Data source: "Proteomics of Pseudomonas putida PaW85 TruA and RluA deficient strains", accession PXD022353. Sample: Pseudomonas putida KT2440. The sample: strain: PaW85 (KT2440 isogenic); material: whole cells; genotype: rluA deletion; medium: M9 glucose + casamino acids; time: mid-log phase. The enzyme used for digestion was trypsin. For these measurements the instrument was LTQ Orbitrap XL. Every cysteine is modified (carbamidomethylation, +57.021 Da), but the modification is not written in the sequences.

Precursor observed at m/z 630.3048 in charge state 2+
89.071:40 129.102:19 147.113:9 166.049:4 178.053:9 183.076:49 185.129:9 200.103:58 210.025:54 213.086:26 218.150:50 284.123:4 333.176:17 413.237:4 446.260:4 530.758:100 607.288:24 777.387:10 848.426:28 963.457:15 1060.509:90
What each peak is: 129.102 is y_1-H2O; 147.113 is y_1; 183.076 is b_2-NH3; 200.103 is b_2; 213.086 is internal-PD; 218.150 is y_2; 284.123 is internal-PDA; 530.758 is y_11++; 607.288 is y_6; 777.387 is y_8; 848.426 is y_9; 963.457 is y_10; 1060.509 is y_11
Hits:
* AQPDAGLTGCAAK | confident
Elemental formula: C51H86N16O19S
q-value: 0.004
Protein match: DUF1090 domain-containing protein (PP_4969, Q88D58)
Organism: Pseudomonas putida
Measured neutral mass: 1258.595 Da
Stretches of unproven order: A1-Q2, G6-L7, T8-A11